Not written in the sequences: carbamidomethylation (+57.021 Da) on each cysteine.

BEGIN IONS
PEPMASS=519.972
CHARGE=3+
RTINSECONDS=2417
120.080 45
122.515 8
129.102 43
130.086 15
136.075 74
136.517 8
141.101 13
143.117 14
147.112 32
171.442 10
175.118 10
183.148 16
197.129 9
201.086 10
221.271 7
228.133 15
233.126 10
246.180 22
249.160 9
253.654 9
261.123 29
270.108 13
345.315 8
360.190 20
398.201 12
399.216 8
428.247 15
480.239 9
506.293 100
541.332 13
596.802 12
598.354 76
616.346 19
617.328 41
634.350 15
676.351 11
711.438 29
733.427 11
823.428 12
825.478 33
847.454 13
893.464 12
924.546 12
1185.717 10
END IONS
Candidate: KAVELGLNVQPYVK
Certainty: 0.99
Calculated monoisotopic mass: 1556.8926 Da
Intensity explained: 70%
Bond coverage: 9 of 13
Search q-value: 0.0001
Protein's organism: Caenorhabditis elegans
Precursor neutral mass: 1556.894 Da
Peak labels: 129.10 -> y1-H2O | 130.09 -> y1-NH3 | 136.08 -> immonium Y | 141.10 -> b3-H2O++ | 147.11 -> y1 | 228.13 -> int(LN) | 233.13 -> int(PY-CO) | 246.18 -> y2 | 253.65 -> y4++ | 261.12 -> int(PY) | 360.19 -> int(PYV) | 428.25 -> b4 | 506.29 -> y4 | 541.33 -> b5 | 598.35 -> b6 | 617.33 -> y5-NH3 | 634.35 -> y5 | 711.44 -> b7 | 733.43 -> y6 | 825.48 -> b8 | 847.45 -> y7 | 924.55 -> b9

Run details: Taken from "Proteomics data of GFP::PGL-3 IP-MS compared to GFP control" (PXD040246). Sample: Caenorhabditis elegans. Conditions of this sample: material: embryos; treatment: heat stress (26 °C); extract: GFP-Trap immunoprecipitation. The peptides come from proteins digested with trypsin. Recorded with HCD fragmentation (instrument: Orbitrap Exploris 480).